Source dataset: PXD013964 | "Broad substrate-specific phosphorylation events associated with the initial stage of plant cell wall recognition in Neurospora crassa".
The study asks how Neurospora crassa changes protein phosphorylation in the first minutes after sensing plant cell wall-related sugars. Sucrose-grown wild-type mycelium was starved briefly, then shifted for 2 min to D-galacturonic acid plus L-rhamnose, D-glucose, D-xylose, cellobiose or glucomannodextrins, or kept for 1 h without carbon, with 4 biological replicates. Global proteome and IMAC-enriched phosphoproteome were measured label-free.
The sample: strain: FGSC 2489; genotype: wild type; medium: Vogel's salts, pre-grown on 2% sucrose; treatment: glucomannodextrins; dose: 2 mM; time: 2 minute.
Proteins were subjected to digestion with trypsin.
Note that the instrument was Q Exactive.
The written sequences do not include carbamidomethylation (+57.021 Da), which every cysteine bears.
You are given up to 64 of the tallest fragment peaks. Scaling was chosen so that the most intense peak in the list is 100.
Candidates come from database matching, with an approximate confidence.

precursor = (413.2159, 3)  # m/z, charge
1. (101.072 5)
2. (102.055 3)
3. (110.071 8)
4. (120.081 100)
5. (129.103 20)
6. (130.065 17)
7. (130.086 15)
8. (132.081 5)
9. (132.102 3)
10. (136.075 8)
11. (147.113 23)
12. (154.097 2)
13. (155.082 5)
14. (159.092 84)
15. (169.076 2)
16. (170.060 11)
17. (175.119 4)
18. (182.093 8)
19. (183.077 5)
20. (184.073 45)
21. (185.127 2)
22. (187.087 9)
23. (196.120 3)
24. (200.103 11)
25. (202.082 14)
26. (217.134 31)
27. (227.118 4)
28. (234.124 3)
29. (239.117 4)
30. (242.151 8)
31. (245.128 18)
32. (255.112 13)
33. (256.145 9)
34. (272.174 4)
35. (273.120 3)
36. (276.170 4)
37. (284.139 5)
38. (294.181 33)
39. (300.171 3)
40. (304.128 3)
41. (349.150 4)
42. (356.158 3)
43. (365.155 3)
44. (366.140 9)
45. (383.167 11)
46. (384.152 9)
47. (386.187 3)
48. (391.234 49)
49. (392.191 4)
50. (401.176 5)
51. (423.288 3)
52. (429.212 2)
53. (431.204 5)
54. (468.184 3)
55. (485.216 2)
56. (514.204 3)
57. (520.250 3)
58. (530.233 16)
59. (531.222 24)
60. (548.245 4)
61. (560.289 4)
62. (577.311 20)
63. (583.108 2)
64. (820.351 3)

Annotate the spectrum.
| m/z | ion |
|---|---|
| 147.113 | y1 +K |
| 294.181 | y2 +F |
| 391.234 | y3 +P |
| 196.120 | y3²⁺ |
| 577.311 | y4 +W |
| 200.103 | b2 +QA |
| 401.176 | b4 +SN |
| 548.245 | b5 +F |
| 129.103 | y1-H2O |
| 130.086 | y1-NH3 |
| 276.170 | y2-H2O |
| 560.289 | y4-NH3 |
| 182.093 | b2-H2O |
| 183.077 | b2-NH3 |
| 383.167 | b4-H2O |
| 384.152 | b4-NH3 |
| 530.233 | b5-H2O |
| 531.222 | b5-NH3 |
| 101.072 | a1 |
| 520.250 | a5 |
| 184.073 | int. SN-H2O |
| 202.082 | int. SN |
| 217.134 | int. PF-CO |
| 245.128 | int. PF |
| 256.145 | int. WP-CO |
| 272.174 | int. LW-CO |
| 273.120 | int. ASN |
| 284.139 | int. WP |
| 300.171 | int. LW |
| 349.150 | int. SNF |
| 431.204 | int. WPF |
| 120.081 | imm. F |
| 159.092 | imm. W |

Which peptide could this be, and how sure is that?
QASNFLWPFK
Match confidence: secure
Next best: none

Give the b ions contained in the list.
b2, b4 and b5.